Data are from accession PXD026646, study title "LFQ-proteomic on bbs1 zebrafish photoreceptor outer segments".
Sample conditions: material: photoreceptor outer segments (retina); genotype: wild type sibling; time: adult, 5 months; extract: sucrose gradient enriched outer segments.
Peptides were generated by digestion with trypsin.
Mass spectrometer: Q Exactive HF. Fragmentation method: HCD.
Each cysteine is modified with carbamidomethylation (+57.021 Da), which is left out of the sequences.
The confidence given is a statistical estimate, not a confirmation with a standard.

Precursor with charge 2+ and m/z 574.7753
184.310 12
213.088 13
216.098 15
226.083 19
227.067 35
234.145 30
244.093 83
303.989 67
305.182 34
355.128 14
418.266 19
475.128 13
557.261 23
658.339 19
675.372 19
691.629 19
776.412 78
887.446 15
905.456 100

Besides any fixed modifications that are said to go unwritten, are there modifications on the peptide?
None to report.

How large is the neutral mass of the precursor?
By the relation M = (m/z − 1.00728) × 2, M is 1147.536 Da.

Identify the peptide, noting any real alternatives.
DQETQELASK [99%]

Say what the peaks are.
905.46 = y8, 244.09 = b2, 776.41 = y7, 227.07 = b2-NH3, 305.18 = y3, 234.15 = y2, 675.37 = y6, 418.27 = y4, 658.34 = y6-NH3, 226.08 = b2-H2O, 887.45 = y8-H2O, 216.10 = a2, 355.13 = b3-H2O